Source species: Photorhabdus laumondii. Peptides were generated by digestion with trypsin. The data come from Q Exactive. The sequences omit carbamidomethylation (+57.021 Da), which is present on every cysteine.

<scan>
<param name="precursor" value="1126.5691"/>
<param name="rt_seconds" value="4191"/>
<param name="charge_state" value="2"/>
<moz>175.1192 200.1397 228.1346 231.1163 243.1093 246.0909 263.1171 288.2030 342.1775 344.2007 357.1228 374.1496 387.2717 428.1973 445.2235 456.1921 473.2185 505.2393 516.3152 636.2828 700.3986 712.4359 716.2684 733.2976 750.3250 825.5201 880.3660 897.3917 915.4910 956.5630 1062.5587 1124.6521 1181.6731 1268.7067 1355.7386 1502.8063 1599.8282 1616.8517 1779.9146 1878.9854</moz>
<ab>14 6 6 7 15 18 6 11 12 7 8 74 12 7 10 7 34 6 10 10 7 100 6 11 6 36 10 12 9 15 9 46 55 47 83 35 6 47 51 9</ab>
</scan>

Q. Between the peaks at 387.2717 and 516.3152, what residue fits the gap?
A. The interval measures 129.0435 and matches glutamate (E), residue mass 129.0426.

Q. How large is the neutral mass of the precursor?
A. Applying (m/z − 1.00728) × 2 yields 2251.124 Da.

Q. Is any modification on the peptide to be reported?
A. No, nothing to report.

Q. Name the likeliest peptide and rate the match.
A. MNQVYNFSSGPAMLPVEVLR
Conf.: very strong, 99%

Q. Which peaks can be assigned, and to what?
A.
175.1192 → y1
288.2030 → y2
387.2717 → y3
516.3152 → y4
712.4359 → y6
825.5201 → y7
956.5630 → y8
1124.6521 → y10
1181.6731 → y11
1268.7067 → y12
1355.7386 → y13
1502.8063 → y14
1616.8517 → y15
1779.9146 → y16
1878.9854 → y17
246.0909 → b2
374.1496 → b3
473.2185 → b4
636.2828 → b5
750.3250 → b6
897.3917 → b7
1599.8282 → y15-NH3
357.1228 → b3-NH3
456.1921 → b4-NH3
733.2976 → b6-NH3
880.3660 → b7-NH3
445.2235 → a4
200.1397 → QV-CO internal
228.1346 → QV internal
243.1093 → NQ internal
342.1775 → NQV internal
505.2393 → NQVY internal

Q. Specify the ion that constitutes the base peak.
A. What appears at m/z 712.4359 is y6, namely the last 6 residues (PVEVLR), charge 1+.

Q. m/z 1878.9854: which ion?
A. What appears at m/z 1878.9854 is y17, namely the last 17 residues (VYNFSSGPAMLPVEVLR), charge 1+.

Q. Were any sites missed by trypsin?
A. Missed sites: 0.